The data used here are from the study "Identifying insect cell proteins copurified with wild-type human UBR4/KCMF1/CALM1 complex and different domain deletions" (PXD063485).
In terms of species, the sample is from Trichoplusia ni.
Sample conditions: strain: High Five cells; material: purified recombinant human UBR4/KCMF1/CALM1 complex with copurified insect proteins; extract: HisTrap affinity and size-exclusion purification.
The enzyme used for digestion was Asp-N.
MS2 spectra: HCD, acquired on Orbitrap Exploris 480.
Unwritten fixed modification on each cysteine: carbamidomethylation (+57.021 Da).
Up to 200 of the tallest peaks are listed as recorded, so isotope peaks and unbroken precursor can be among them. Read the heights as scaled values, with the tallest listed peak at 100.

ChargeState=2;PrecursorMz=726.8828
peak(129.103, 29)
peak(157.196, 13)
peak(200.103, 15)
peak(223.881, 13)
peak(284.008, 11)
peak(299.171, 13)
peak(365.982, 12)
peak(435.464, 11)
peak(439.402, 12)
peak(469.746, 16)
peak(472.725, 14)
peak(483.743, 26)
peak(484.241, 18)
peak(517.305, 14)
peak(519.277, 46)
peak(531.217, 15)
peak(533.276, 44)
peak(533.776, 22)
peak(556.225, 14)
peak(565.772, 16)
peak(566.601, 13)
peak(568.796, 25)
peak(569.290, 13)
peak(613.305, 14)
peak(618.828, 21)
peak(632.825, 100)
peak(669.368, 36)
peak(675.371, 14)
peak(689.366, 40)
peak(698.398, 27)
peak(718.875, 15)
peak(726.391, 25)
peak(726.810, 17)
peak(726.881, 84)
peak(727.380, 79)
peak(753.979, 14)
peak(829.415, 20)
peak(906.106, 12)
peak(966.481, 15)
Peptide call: DSRGDGKIHVAQIG
Chance of being right: 99%
Modifications: none; Molecular formula: C60H101N21O21; Monoisotopic mass: 1451.7481 Da; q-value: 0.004; Protein match: Myosin-2 essential light chain isoform X1 (LOC113506308, A0A7E5WVS6); Residues: 26-39; Order taken from the database: S2-D5, G6-I8
Assignments: 669.368 y13^2; 531.217 b5; 829.415 b8; 966.481 b9; 483.743 b9^2; 533.276 b10^2; 568.796 b11^2; 632.825 b12^2; 689.366 b13^2; 299.171 y3-H2O; 726.881 p^2; 200.103 int AQ; 484.241 b9^2 iso1; 533.776 b10^2 iso1; 727.380 p^2 iso1